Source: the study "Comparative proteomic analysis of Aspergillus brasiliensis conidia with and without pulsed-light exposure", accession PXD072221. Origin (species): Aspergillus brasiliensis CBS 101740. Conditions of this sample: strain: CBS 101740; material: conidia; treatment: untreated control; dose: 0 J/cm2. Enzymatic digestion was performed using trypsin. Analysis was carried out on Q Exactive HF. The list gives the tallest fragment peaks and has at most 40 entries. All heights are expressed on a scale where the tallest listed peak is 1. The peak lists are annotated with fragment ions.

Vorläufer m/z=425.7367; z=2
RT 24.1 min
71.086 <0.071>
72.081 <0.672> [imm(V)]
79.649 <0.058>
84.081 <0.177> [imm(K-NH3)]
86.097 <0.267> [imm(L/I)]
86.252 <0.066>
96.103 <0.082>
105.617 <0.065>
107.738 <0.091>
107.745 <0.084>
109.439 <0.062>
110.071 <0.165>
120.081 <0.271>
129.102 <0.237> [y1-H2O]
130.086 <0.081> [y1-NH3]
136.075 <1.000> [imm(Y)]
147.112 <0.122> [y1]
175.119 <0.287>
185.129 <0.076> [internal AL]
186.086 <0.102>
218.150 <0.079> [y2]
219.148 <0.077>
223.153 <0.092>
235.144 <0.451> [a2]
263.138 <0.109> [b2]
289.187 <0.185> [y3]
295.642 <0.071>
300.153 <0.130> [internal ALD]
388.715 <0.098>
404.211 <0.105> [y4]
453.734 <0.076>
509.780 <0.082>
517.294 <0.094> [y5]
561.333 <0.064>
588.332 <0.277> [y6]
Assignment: VYALDAAK [99%]
Elemental formula: C39H63N9O12; Monoisotopic mass: 849.4596 Da; Error: -0.9 ppm; Organism: Aspergillus brasiliensis; Observed mass: 849.459 Da; Order not shown by the fragments: V1-Y2